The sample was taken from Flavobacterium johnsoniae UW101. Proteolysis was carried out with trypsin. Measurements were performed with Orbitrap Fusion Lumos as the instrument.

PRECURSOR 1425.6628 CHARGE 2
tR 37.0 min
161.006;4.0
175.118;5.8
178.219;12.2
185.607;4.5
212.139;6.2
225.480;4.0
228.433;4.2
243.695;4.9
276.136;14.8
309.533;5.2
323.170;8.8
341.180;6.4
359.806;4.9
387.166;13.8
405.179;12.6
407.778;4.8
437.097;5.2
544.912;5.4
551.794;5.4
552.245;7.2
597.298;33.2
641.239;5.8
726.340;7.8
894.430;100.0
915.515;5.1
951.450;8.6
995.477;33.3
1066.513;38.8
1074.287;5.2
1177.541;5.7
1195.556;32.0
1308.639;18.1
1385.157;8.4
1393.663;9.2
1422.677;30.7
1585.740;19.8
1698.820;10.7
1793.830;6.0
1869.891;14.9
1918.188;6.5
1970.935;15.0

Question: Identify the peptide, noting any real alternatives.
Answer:
1) M(+15.99)KEFQAETGNLYNLEATPAEGTTYR	0.99

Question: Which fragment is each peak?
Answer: 175.118 y1 | 212.139 b2-CH4SO | 276.136 b2 | 341.180 b3-CH4SO | 387.166 b3-H2O | 405.179 b3 | 552.245 b4 | 597.298 y5 | 726.340 y6 | 894.430 y8 | 995.477 y9 | 1066.513 y10 | 1177.541 y11-H2O | 1195.556 y11 | 1308.639 y12 | 1393.663 parent-CH4SO^2 | 1422.677 y13 | 1585.740 y14 | 1698.820 y15 | 1869.891 y17 | 1970.935 y18

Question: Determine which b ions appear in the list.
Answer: b2, b3 and b4.

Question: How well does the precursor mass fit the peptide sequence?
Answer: Theoretical m/z 1425.6662; mass error -2.4 ppm.